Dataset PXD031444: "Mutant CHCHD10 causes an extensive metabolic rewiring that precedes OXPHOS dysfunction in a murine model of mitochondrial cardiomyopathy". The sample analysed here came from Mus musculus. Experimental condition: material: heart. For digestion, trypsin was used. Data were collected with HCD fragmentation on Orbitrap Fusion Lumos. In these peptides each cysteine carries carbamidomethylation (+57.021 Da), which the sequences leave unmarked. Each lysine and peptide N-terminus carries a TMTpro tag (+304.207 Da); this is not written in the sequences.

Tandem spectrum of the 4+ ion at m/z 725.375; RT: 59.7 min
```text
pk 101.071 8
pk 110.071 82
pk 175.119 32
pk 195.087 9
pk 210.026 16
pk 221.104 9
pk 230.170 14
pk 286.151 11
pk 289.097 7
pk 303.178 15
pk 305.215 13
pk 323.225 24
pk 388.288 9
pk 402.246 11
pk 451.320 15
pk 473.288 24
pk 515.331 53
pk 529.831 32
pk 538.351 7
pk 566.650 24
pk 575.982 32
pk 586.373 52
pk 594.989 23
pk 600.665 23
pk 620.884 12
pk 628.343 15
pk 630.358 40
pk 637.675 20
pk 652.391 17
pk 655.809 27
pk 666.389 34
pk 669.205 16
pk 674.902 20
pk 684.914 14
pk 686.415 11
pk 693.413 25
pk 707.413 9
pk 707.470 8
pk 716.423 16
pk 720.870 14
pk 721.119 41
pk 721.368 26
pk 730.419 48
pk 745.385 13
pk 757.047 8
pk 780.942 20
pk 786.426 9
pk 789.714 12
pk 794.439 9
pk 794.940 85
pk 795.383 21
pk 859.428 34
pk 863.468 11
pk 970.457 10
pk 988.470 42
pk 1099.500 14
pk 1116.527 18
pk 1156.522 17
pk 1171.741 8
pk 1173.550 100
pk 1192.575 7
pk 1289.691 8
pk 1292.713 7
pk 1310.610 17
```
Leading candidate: LREIELLCQEHGQENDDLVQR
Match probability: 99%
PTMs: only the fixed ones | Explained intensity: 75% | Bonds covered: 16 of 20 | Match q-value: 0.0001 | Protein match: Microtubule-associated protein RP/EB family member 2 (Mapre2, Q8R001) | Protein's organism: Mus musculus | Residues whose order the peaks leave open: L1-E5
What each peak is: 175.119 [y1], 303.178 [y2], 402.246 [y3], 515.331 [y4], 630.358 [y5], 745.385 [y6], 859.428 [y7], 988.470 [y8], 1116.527 [y9], 1173.550 [y10], 1310.610 [y11], 655.809 [y11(2+)], 473.288 [b5(2+)], 529.831 [b6(2+)], 1171.741 [b7], 586.373 [b7(2+)], 666.389 [b8(2+)], 730.419 [b9(2+)], 794.940 [b10(2+)], 863.468 [b11(2+)], 575.982 [b11(3+)], 594.989 [b12(3+)], 637.675 [b13(3+)], 757.047 [b16(3+)], 1192.575 [b17(2+)], 795.383 [b17(3+)], 286.151 [y2-NH3], 970.457 [y8-H2O], 1099.500 [y9-NH3], 1156.522 [y10-NH3], 686.415 [b3-NH3], 786.426 [b10-NH3(2+)], 720.870 [precursor-H2O(4+)], 721.119 [precursor-NH3(4+)], 195.087 [internal HG], 289.097 [internal CQ], 101.071 [imm Q], 110.071 [imm H], 305.215 [intact tag], 721.368 [precursor-NH3(4+) iso1]